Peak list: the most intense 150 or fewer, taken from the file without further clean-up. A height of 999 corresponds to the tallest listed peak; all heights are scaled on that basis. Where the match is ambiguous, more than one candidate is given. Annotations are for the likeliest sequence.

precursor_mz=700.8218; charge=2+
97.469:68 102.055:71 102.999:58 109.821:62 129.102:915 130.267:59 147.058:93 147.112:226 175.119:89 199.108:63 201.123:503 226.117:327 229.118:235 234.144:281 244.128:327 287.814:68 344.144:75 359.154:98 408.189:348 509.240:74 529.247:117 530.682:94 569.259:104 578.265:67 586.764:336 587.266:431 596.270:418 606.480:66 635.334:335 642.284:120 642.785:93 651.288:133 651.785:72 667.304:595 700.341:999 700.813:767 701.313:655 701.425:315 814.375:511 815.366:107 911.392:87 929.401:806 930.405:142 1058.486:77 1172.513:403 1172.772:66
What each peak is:
147.11 → y1 +K
234.14 → y2 +S
408.19 → y3 +C[Propionamide]
509.24 → y4 +T
596.27 → y5 +S
667.30 → y6 +A
814.38 → y7 +F
929.40 → y8 +D
529.25 → y9(2+) +K
1172.51 → y10 +D
586.76 → y10(2+)
651.29 → y11(2+) +E
229.12 → b2 +VE
344.14 → b3 +D
587.27 → b5 +KD
129.10 → y1-18
578.27 → y5-18
911.39 → y8-18
642.28 → y11-18(2+)
569.26 → b5-18
359.15 → b6-17(2+)
201.12 → a2
244.13 → int DK
102.06 → immonium E
642.79 → y11-18(2+)+i
651.79 → y11(2+)+i
930.41 → y8+i
Peptide matches: {"VEDKDFASTC[Propionamide]SK": "90%"}
PTMs: propionamide on C10; Elemental formula: C58H93N15O23S; Theoretical neutral mass: 1399.6289 Da; Share of listed intensity explained: 63%; Measured neutral mass: 1399.629 Da; Residues whose order the peaks leave open: none

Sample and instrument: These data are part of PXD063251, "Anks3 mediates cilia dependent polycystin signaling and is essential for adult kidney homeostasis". The sample under study is from Mus musculus. Conditions of this sample: strain: Pkd1 flox/flox; Pax8rtTA; TetOCre; material: primary kidney cell culture; extract: anti-Anks3 immunoprecipitate, 75 kDa gel band. Enzyme used for proteolysis: trypsin. The instrument used was Q Exactive Plus.